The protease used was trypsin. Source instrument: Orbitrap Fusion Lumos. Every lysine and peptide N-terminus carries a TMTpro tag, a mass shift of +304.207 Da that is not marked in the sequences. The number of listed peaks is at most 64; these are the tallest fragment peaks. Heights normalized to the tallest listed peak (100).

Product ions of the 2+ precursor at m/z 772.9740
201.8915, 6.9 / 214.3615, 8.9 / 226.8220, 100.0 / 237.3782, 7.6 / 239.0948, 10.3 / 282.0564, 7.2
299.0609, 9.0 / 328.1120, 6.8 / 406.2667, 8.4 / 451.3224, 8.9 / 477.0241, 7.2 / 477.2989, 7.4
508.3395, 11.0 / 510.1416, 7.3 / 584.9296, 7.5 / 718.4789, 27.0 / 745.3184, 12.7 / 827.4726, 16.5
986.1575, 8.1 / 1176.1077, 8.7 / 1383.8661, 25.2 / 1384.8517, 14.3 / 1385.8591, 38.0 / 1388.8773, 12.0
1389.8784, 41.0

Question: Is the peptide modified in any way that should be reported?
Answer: No modifications to list.

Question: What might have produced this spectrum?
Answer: {"TAVNHPLGK": 0.99}

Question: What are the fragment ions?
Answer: b1 406.2667, y1 451.3224, b2 477.2989, y2 508.3395, y4 718.4789, b5 827.4726

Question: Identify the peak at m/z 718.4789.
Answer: m/z 718.4789: y4, the last 4 residues (PLGK), charge 1+.